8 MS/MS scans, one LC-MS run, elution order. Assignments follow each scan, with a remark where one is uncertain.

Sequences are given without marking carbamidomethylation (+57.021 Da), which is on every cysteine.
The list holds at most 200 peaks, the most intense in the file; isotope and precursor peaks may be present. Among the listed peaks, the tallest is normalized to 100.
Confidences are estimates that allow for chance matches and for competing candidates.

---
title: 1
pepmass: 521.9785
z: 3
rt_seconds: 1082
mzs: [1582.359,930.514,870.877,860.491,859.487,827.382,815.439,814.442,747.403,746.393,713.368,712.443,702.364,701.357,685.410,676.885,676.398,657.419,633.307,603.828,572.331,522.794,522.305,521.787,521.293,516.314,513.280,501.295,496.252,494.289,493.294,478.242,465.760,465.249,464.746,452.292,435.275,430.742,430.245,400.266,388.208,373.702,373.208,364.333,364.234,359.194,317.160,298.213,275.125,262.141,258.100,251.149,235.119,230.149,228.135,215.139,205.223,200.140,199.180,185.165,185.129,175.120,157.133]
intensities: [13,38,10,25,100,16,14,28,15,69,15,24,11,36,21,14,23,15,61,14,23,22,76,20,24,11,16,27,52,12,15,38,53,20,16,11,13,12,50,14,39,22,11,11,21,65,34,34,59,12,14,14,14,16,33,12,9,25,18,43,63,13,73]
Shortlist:
#1 AYRKLAIIHHPDK with an M+2 precursor (probable)
Mods: none
Formula: C72H116N22O17
Monoisotopic mass: 1560.8889 Da
Intensity explained: 59%
Fragment assignments:
  157.133 internal LA-CO
  185.129 internal LA
  235.119 internal HP
  251.149 b4-H2O++
  262.141 y2
  275.125 internal HH
  298.213 internal LAI
  317.160 y5++
  359.194 y3
  364.234 internal IIH
  373.702 y6++
  388.208 internal IHH
  430.245 y7++
  430.742 y7++ M+1
  435.275 internal AIIH
  465.760 y8++
  478.242 y4-H2O
  496.252 y4
  501.295 b4-H2O
  633.307 y5
  685.410 b6-H2O
  746.393 y6
  747.403 y6 M+1
  859.487 y7
  860.491 y7 M+1
  930.514 y8

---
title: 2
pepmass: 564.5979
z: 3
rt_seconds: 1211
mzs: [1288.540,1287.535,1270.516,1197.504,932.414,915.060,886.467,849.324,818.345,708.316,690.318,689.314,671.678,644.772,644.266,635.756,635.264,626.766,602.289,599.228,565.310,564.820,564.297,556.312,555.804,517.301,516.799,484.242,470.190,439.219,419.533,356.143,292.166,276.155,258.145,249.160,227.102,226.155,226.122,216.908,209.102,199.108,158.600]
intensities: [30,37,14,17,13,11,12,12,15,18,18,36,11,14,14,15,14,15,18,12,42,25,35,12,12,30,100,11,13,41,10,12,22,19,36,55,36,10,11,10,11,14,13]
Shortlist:
#1 LYKPEENESYYEK (confident)
Mods: none
Formula: C77H110N16O27
Monoisotopic mass: 1690.7726 Da
Mass error: -0.4 ppm
Intensity explained: 58%
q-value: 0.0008
Specificity: one end was not made by the enzyme
Fragment assignments:
  199.108 internal PE-CO
  226.155 internal KP
  227.102 internal PE
  249.160 a2
  258.145 y2-H2O
  276.155 y2
  292.166 internal YK
  356.143 internal PEE
  439.219 y3
  470.190 internal PEEN
  484.242 internal KPEE
  599.228 internal PEENE
  602.289 y4
  635.264 y10-H2O++
  635.756 y10-NH3++
  644.266 y10++
  644.772 y10++ M+1
  689.314 y5
  690.318 y5 M+1
  708.316 y11++
  818.345 y6
  932.414 y7
  1270.516 y10-NH3
  1287.535 y10
  1288.540 y10 M+1

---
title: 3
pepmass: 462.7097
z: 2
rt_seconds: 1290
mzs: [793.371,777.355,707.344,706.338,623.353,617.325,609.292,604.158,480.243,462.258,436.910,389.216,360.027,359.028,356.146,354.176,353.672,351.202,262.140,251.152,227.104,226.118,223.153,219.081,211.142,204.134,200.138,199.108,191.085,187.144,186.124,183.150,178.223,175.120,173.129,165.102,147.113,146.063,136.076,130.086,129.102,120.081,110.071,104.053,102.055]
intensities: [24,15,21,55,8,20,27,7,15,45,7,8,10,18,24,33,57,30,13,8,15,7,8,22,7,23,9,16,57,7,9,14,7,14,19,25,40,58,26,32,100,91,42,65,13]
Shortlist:
#1 MSPEEFGK (confident)
Mods: none
Formula: C40H61N9O14S
Monoisotopic mass: 923.4059 Da
Mass error: -1.1 ppm
Intensity explained: 66%
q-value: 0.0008
Specificity: one end was not made by the enzyme
Fragment assignments:
  102.055 immonium E
  104.053 immonium M
  120.081 immonium F
  129.102 y1-H2O
  130.086 y1-NH3
  147.113 y1
  186.124 y2-H2O
  191.085 a2
  199.108 internal PE-CO
  204.134 y2
  219.081 b2
  227.104 internal PE
  351.202 y3
  353.672 y6++
  354.176 y6++ M+1
  356.146 internal PEE
  480.243 y4
  609.292 y5
  706.338 y6
  707.344 y6 M+1
  793.371 y7

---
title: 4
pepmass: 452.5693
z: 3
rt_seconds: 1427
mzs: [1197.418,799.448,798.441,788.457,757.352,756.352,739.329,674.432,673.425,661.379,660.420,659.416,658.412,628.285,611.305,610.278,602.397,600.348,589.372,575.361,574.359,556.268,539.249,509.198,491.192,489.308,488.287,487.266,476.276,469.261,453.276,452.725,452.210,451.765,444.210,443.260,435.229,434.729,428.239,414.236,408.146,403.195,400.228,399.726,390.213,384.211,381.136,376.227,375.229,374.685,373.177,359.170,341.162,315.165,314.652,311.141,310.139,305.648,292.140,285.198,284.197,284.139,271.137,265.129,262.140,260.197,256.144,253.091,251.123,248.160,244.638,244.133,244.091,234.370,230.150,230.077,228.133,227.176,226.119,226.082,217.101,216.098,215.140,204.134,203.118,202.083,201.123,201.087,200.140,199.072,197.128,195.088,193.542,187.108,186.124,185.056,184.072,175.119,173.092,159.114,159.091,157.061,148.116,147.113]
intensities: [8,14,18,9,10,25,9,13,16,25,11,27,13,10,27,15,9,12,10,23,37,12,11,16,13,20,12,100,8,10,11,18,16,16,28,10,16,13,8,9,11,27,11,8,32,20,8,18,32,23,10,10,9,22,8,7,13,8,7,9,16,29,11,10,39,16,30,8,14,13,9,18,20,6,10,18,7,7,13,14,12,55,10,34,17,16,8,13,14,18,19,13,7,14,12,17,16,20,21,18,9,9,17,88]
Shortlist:
#1 AEKDPSQIPWGK (confident)
Mods: none
Formula: C61H94N16O19
Monoisotopic mass: 1354.6881 Da
Mass error: -1.5 ppm
Intensity explained: 29%
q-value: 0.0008
Specificity: one end was not made by the enzyme
Fragment assignments:
  147.113 y1
  148.116 y1 M+1
  159.091 immonium W
  173.092 a2
  186.124 y2-H2O
  187.108 y2-NH3
  201.087 b2
  204.134 y2
  244.133 y4++
  271.137 b5++
  305.648 b6-H2O++
  314.652 b6++
  341.162 internal PWG
  390.213 y3
  444.210 b4
  487.266 y4
  600.348 y5
  610.278 b6-H2O
  628.285 b6
  739.329 b7-NH3
  756.352 b7
  757.352 b7 M+1

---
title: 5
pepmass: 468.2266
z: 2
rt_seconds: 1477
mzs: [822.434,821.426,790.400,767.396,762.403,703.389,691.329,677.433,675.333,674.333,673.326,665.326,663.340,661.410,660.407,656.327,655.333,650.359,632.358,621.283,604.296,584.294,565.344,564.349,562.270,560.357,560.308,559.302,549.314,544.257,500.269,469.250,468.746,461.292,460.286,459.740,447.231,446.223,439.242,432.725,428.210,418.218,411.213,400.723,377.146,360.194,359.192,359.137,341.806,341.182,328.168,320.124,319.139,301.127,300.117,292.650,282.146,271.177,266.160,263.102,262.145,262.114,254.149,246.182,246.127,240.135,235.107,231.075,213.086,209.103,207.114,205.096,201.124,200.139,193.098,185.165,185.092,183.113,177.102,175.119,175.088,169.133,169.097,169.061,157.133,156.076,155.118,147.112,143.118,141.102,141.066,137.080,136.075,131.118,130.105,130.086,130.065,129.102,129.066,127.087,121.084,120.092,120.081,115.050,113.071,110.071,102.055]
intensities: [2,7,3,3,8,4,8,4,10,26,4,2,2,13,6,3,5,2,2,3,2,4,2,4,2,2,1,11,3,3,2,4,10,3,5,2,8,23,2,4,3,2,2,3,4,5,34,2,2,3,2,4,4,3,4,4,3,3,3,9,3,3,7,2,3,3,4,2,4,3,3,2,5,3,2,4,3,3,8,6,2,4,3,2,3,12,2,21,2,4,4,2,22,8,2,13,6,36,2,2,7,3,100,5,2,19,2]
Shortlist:
#1 GGFDISPDK (confident)
Mods: none
Formula: C41H62N10O15
Monoisotopic mass: 934.4396 Da
Mass error: -1.0 ppm
Intensity explained: 55%
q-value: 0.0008
Specificity: one end was not made by the enzyme
Fragment assignments:
  115.050 b2
  120.081 immonium F
  121.084 immonium F M+1
  129.102 y1-H2O
  130.086 y1-NH3
  130.105 y1-H2O M+1
  147.112 y1
  177.102 internal GF-CO
  183.113 internal IS-H2O
  185.092 internal SP
  201.124 internal IS
  205.096 internal GF
  213.086 internal PD
  235.107 internal FD-CO
  262.114 b3
  262.145 y2
  263.102 internal FD
  300.117 internal SPD
  320.124 internal GFD
  341.182 y3-H2O
  359.137 b4-H2O
  359.192 y3
  360.194 y3 M+1
  377.146 b4
  411.213 y7++
  428.210 y4-H2O
  446.223 y4
  447.231 y4 M+1
  559.302 y5
  560.308 y5 M+1
  656.327 y6-H2O
  674.333 y6
  675.333 y6 M+1

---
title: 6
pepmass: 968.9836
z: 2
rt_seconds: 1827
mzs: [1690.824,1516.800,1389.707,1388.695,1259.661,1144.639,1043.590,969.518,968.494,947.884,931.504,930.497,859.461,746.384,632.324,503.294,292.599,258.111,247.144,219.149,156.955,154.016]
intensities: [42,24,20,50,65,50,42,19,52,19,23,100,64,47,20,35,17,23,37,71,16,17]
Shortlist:
#1 FVSSQEDTLALNEVQTR (confident)
Mods: none
Formula: C82H133N23O31
Monoisotopic mass: 1935.9538 Da
Mass error: -0.6 ppm
Intensity explained: 81%
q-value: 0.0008
Specificity: one end was not made by the enzyme
Fragment assignments:
  219.149 a2
  247.144 b2
  258.111 internal QE
  503.294 y4
  632.324 y5
  746.384 y6
  859.461 y7
  930.497 y8
  931.504 y8 M+1
  1043.590 y9
  1144.639 y10
  1259.661 y11
  1388.695 y12
  1389.707 y12 M+1
  1690.824 y15

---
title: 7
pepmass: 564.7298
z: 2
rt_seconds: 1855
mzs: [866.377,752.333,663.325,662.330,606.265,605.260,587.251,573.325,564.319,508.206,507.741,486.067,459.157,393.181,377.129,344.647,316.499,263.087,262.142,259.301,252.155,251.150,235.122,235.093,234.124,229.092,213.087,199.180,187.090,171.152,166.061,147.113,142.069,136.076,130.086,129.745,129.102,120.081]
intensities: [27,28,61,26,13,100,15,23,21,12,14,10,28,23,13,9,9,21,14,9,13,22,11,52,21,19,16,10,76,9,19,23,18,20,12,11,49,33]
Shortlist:
#1 MMNFPDMDK (confident)
Mods: none
Formula: C47H73N11O15S3
Monoisotopic mass: 1127.4450 Da
Mass error: +0.1 ppm
Intensity explained: 53%
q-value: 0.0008
Specificity: one end was not made by the enzyme
Fragment assignments:
  120.081 immonium F
  129.102 y1-H2O
  130.086 y1-NH3
  147.113 y1
  213.087 internal PD
  235.093 a2
  262.142 y2
  263.087 b2
  377.129 b3
  393.181 y3
  459.157 internal PDMD
  508.206 y4
  587.251 y5-H2O
  605.260 y5
  606.265 y5 M+1
  752.333 y6
  866.377 y7

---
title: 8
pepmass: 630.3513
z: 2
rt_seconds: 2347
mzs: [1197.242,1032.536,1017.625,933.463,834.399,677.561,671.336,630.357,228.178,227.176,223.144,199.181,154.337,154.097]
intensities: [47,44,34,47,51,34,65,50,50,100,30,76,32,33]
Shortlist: none found

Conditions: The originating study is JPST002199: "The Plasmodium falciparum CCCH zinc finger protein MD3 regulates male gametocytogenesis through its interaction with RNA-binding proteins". BioID proximity labelling in gametocytes, streptavidin enrichment of biotinylated proteins, then LC-MS/MS proteomics. Sample details: organism: Plasmodium falciparum. The proteins had been digested by trypsin. The technique used to fragment the peptides was HCD.